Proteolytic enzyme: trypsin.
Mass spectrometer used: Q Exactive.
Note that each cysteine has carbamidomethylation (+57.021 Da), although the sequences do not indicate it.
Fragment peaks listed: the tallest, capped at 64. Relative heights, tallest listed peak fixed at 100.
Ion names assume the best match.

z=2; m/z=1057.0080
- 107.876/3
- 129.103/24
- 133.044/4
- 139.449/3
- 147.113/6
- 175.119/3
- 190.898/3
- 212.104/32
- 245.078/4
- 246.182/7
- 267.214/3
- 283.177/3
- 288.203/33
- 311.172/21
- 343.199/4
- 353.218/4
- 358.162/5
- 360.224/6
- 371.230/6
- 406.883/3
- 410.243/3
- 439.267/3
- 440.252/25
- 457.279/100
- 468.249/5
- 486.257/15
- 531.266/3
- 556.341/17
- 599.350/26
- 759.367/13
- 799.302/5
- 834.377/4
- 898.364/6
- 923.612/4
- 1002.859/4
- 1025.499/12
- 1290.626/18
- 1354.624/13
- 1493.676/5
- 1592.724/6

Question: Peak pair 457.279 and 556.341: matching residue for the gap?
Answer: The spacing of 99.062 matches valine (V), whose residue mass is 99.068.

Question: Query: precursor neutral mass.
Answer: 2112.001 Da, i.e. (m/z − 1.00728) × 2.

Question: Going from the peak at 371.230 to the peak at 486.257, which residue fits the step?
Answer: The spacing comes out at 115.027. That corresponds to aspartate (D), residue mass 115.027.

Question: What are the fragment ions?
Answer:
147.113  y1+
246.182  y2+
360.224  y3+
457.279  y4+
556.341  y5+
1354.624  y12+
371.230  b3+
486.257  b4+
599.350  b5+
759.367  b6+
129.103  y1-H2O+
343.199  y3-NH3+
439.267  y4-H2O+
440.252  y4-NH3+
353.218  b3-H2O+
468.249  b4-H2O+
1493.676  b13-CH4SO+
212.104  int(PN)
245.078  int(ED)
311.172  int(VPN)
358.162  int(LED)
410.243  int(VPNV)
133.044  C(cam) immonium

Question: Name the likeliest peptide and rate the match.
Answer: KLEDLCPSTHNM[+15.9949]DVPNVK 99%

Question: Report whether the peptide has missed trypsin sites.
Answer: Missed after K1; count 1.

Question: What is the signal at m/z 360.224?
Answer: m/z 360.224 is y3+: the last 3 residues (NVK), charge 1+.